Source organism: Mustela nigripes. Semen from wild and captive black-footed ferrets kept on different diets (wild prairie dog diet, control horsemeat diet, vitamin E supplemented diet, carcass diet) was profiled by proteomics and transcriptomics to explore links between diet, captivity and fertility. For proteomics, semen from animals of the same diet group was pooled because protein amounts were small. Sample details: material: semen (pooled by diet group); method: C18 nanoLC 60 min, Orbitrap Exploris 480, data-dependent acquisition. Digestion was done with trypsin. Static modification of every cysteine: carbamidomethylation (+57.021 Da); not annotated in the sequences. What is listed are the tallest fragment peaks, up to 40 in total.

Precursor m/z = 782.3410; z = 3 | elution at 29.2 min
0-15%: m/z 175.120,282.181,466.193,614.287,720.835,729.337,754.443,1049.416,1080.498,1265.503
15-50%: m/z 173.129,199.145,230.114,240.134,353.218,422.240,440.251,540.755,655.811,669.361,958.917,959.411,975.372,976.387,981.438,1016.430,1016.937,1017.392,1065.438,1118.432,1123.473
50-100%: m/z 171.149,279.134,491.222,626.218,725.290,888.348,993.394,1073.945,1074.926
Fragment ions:
- y1+ +R, 175.120
- y3+ +MC, 466.193
- y4+ +C, 626.218
- y5+ +V, 725.290
- y6+ +Y, 888.348
- y7+ +E, 1017.392
- y8+ +T, 1118.432
- y9+ +F, 1265.503
- y15++, 958.917
- y16++ +D, 1016.430
- y17++ +D, 1073.945
- y18++ +V, 1123.473
- b2+ +VV, 199.145
- b9+, 981.438
- b9++, 491.222
- b10+ +V, 1080.498
- b10++, 540.755
- b11++ +F, 614.287
- b13++ +TE, 729.337
- y17-NH3++, 1065.438
- b12-H2O++, 655.811
- b13-NH3++, 720.835
- a2+, 171.149
- y15++ 13C, 959.411
- y16++ 13C, 1016.937
Sequences that fit:
- VVDDSHRGDVFTEYVCMCR	secure, 99%
Modifications: only the fixed ones
Elemental formula: C97H149N29O33S3
Precursor error: -1.0 ppm
Bonds covered: 13 of 18
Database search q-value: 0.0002
Residues whose order the peaks leave open: S5-D9, M17-C18